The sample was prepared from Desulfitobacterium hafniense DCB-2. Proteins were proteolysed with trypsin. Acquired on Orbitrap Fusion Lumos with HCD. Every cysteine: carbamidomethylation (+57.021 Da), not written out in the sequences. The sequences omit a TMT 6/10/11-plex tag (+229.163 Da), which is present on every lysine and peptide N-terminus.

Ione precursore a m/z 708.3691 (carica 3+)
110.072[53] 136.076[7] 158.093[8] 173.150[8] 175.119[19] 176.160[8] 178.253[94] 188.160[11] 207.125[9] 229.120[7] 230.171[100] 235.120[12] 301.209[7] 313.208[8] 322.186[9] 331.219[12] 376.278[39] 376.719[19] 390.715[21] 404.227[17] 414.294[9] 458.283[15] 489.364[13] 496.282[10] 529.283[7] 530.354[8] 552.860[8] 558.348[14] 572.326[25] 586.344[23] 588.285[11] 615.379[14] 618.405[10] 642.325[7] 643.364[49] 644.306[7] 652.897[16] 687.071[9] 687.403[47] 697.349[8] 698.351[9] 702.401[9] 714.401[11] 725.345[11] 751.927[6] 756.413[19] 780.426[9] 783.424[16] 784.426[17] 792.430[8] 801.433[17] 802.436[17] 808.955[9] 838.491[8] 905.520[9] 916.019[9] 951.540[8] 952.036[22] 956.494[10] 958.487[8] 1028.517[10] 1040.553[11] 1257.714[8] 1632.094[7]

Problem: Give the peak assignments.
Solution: 376.278: y1; 489.364: y2; 618.405: y3; 838.491: y5; 1040.553: y7; 301.209: b1; 414.294: b2; 586.344: b4; 643.364: b5; 780.426: b6; 390.715: b6²⁺; 558.348: a4; 110.072: imm H; 136.076: imm Y; 230.171: tag ion

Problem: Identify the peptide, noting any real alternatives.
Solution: ALGDGHM(ox)GVDSGYEIK
Confidence: 0.99
Runners-up: none in contention

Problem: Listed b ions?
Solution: b1, b2, b4, b5 and b6.

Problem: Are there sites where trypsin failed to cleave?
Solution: It has none.

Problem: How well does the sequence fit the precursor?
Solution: Error +4.0 ppm vs. calculated m/z 708.3663.